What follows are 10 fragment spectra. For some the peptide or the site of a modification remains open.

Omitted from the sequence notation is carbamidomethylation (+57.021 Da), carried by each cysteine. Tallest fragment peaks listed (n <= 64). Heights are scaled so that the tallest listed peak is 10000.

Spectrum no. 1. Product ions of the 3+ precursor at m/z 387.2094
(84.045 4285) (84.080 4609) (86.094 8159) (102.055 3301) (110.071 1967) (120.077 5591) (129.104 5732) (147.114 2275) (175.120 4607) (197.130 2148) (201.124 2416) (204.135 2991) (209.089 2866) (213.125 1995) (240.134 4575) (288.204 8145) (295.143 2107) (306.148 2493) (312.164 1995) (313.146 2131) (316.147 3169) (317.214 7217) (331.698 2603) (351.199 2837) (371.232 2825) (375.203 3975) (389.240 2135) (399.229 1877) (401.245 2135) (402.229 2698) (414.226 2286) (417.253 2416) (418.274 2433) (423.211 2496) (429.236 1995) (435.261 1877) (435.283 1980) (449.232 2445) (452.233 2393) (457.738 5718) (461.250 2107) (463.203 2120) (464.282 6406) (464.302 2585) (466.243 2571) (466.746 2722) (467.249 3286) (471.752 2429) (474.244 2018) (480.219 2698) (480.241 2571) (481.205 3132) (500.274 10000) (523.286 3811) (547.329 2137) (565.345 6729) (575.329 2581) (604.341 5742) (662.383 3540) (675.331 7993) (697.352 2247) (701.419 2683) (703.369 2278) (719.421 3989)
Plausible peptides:
1) QPSQGPTFGIK - almost certain, 99%
Assigned peaks:
ion	m/z
imm(Q-NH3)	84.045
imm(K-NH3)	84.080
imm(L/I)	86.094
y1-H2O	129.104
y1	147.114
b2-NH3	209.089
b3-H2O	295.143
b3	313.146
y3	317.214
y6++	331.698
y7-H2O++	351.199
y4	464.282
b5-H2O	480.219
b5-NH3	481.205
y5-H2O	547.329
y5	565.345
y6	662.383
y7	719.421

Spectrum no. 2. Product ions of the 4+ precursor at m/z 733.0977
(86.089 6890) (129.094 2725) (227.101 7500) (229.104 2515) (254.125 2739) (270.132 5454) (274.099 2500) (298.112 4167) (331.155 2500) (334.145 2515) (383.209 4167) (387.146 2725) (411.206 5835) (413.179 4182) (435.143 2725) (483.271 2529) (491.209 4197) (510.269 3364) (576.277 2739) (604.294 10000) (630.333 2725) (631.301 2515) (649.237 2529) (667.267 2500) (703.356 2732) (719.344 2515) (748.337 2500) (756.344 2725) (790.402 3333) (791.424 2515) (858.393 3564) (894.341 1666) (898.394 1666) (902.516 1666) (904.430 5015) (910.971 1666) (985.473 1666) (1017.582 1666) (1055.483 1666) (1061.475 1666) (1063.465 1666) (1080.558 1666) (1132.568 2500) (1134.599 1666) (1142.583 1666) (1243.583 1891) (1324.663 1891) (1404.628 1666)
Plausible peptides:
1) [Gln->pyro-Glu]-QWIVFDGDVDPEWVENLNSVLDDNK - highly likely, 90%
Assigned peaks:
ion	m/z
a3	383.209
b3	411.206
internal-PEW	413.179
y4	491.209
b4	510.269
y5	604.294
y6	703.356
y7	790.402
y8	904.430
y11-NH3	1243.583

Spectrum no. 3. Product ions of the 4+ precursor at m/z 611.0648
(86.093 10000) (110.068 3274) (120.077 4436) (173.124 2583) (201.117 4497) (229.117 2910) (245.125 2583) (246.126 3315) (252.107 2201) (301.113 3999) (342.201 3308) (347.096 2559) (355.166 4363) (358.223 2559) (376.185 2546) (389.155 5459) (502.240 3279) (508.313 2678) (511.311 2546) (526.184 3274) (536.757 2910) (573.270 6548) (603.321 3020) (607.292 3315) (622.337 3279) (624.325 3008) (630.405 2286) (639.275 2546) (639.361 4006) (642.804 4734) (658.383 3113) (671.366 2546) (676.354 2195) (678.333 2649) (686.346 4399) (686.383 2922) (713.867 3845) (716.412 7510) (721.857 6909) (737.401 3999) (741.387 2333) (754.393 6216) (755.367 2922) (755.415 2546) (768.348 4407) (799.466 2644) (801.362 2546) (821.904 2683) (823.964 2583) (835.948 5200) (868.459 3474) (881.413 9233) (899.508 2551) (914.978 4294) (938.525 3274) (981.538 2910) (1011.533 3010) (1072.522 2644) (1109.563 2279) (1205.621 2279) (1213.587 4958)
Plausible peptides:
1) ALCLDLLSLSAACDALDQHNLK - highly likely, 90%
Assigned peaks:
ion	m/z
internal-CLD	389.155
internal-LCLD	502.240
y4	511.311
b5	573.270
y10++	607.292
y5-NH3	622.337
y5	639.361
y11++	642.804
y12++	678.333
b6	686.346
y13++	721.857
y6	754.393
y15++	821.904
b8-H2O	868.459
y8	938.525
b9-H2O	981.538
y10	1213.587

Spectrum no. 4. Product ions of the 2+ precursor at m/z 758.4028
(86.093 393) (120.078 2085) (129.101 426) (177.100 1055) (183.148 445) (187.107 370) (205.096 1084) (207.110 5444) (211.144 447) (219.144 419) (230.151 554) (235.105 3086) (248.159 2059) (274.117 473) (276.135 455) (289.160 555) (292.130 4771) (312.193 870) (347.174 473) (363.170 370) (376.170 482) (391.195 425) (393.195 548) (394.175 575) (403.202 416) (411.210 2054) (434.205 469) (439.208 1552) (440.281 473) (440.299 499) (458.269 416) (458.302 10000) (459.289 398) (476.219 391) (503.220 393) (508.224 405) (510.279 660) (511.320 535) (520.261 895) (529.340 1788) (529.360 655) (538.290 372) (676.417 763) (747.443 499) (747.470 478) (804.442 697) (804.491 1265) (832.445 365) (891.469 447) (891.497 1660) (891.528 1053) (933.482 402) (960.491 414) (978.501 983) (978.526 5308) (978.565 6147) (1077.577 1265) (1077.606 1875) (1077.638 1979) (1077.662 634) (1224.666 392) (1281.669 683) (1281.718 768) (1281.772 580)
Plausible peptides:
1) SFGFVSSGAFAPLTK - almost certain, 99%
Assigned peaks:
ion	m/z
internal-PL-CO	183.148
internal-VS	187.107
internal-FG	205.096
a2	207.110
internal-PL	211.144
y2-H2O	230.151
b2	235.105
y2	248.159
b3-H2O	274.117
internal-GAF	276.135
b3	292.130
internal-PLT	312.193
internal-GAFA	347.174
internal-SGAF	363.170
internal-GFVS	391.195
y4-H2O	440.281
y4	458.302
y5-H2O	511.320
b5-H2O	520.261
y5	529.340
y7	747.443
y9	891.497
y10	978.526
y11	1077.606
y12	1224.666
y13	1281.669

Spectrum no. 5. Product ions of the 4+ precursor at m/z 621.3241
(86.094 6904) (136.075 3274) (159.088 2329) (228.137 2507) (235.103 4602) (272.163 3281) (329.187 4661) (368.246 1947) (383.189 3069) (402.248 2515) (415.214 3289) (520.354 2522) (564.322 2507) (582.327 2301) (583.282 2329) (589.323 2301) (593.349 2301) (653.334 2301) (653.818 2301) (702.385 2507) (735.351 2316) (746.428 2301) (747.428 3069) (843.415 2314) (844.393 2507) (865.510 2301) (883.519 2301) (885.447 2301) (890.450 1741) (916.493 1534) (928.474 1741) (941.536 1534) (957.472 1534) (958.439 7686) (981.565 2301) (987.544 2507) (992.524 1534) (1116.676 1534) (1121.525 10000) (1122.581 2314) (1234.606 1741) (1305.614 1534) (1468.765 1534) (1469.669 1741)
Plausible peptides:
1) GGLTGLTLTSLYALYNNWEHMK - highly likely, 90%
Assigned peaks:
ion	m/z
imm(L/I)	86.094
imm(Y)	136.075
b3	228.137
internal-GLT	272.163
b4	329.187
y3	415.214
b7-H2O	582.327
y6	844.393
y14++	885.447
y7	958.439
y9	1234.606
y10	1305.614

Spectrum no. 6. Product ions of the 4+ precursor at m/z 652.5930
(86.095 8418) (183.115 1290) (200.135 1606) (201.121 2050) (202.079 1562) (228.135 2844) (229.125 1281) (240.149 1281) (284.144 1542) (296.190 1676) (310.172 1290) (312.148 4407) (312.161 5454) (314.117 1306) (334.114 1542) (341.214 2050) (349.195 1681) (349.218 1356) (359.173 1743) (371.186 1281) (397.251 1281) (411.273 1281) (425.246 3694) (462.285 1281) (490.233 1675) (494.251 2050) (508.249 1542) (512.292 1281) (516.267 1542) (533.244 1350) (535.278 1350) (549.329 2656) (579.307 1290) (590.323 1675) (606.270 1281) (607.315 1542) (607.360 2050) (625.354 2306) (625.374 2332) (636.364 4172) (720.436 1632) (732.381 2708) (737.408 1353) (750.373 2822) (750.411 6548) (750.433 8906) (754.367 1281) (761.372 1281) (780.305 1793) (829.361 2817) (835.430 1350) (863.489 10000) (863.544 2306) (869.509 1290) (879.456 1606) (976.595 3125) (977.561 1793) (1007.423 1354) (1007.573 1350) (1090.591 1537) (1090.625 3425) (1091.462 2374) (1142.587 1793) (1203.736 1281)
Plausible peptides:
1) ISIPVDISDSDMMLNIINSSITTK - highly likely, 90%
Assigned peaks:
ion	m/z
imm(L/I)	86.095
b2-H2O	183.115
b2	201.121
y6-NH3++	310.172
y3	349.218
internal-IPVD	425.246
y4	462.285
y5	549.329
b6-H2O	607.360
b6	625.354
y6	636.364
b7-H2O	720.436
y7-H2O	732.381
y7	750.411
y8	863.489
y10	1090.625
b11	1142.587

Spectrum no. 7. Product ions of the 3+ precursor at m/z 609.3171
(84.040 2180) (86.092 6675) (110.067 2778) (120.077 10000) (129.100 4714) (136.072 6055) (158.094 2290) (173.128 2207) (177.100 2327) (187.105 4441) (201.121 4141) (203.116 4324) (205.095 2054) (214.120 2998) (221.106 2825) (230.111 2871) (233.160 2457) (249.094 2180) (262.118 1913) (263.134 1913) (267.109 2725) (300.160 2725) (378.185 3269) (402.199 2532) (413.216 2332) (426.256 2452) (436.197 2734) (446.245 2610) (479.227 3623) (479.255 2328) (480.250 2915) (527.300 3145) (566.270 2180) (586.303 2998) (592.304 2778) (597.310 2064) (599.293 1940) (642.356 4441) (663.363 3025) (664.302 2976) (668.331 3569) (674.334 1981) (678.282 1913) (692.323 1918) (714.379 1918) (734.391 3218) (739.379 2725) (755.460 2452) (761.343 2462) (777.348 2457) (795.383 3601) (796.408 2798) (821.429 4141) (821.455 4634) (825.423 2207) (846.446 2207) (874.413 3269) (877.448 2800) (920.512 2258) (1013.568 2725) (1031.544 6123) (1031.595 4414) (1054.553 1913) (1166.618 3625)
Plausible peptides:
1) MVSISNYPLSAALTCAK - highly likely, 90%
Assigned peaks:
ion	m/z
y2-NH3	201.121
y3	378.185
b4-H2O	413.216
y4	479.227
y5	592.304
y6	663.363
y7	734.391
b7-H2O	777.348
b7	795.383
y8	821.429
b8-H2O	874.413
y10-H2O	1013.568
y10	1031.544

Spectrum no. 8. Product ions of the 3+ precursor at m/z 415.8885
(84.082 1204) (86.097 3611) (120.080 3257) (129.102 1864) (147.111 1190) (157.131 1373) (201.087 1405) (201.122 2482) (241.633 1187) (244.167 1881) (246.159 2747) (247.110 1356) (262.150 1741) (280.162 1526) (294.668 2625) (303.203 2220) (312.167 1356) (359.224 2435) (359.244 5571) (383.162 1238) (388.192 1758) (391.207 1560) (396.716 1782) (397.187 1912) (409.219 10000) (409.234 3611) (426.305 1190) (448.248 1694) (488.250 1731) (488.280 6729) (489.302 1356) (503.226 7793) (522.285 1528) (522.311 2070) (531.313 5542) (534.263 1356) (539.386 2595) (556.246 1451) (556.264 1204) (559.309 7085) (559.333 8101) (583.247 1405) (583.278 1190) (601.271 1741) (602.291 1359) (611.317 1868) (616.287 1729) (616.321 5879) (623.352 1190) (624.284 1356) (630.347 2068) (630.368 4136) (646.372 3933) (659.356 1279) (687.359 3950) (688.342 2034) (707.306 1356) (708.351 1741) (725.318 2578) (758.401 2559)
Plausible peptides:
1) KVCDIAAELAR - almost certain, 99%
Assigned peaks:
ion	m/z
imm(K-NH3)	84.082
imm(L/I)	86.097
y2	246.159
y5++	280.162
y3	359.244
y4	488.280
b4	503.226
y5	559.309
b5	616.321
y6	630.347
a6	659.356
b6	687.359
b7	758.401

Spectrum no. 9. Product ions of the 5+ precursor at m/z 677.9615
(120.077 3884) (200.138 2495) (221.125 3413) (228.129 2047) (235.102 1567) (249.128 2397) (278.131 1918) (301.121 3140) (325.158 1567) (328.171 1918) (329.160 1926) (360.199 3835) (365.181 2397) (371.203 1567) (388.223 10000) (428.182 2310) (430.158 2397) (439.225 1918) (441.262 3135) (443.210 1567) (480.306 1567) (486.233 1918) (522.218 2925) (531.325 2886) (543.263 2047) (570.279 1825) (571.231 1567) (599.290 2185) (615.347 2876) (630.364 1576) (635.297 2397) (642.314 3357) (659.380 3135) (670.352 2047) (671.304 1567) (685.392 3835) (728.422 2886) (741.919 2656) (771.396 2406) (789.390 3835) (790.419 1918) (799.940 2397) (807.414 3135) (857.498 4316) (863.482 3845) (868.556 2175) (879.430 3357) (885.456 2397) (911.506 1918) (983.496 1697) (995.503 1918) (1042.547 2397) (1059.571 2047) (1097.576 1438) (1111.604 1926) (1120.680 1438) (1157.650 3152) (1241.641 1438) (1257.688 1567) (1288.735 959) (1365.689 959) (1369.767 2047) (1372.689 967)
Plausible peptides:
1) FTGSELATLVNNLNDAQDIIVYHELVQPSGK - about even, 60%
2) anything else - about even, 40%
Assigned peaks:
ion	m/z
a2	221.125
y4	388.223
internal-DAQD	430.158
b5	522.218
y6	615.347
b6	635.297
y7	728.422
y13++	741.919
b8-H2O	789.390
y14-H2O++	790.419
y12	1369.767

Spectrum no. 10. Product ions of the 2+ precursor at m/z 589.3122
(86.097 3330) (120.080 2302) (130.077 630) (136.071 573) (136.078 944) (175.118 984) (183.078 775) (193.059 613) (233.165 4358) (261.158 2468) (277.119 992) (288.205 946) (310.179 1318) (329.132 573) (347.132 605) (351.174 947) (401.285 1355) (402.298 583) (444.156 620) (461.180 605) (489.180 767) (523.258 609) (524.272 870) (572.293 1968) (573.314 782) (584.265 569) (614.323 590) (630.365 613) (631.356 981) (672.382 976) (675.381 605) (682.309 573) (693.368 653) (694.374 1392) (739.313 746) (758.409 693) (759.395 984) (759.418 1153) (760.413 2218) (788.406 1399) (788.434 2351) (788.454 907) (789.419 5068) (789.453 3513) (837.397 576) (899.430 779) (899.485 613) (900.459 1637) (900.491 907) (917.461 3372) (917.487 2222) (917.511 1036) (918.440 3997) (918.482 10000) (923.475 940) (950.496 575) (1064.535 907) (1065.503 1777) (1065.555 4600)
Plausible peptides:
1) IFEGTNDILR - almost certain, 99%
Assigned peaks:
ion	m/z
imm(L/I)	86.097
imm(F)	120.080
y1	175.118
a2	233.165
b2	261.158
y2	288.205
y3	401.285
y5	630.365
y7	788.434
y8-NH3	900.459
y8	917.461
y9	1064.535

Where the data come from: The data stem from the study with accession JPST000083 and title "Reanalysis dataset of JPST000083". Species: Homo sapiens. Digestion enzyme: trypsin. The mass spectrometer was TripleTOF 5600.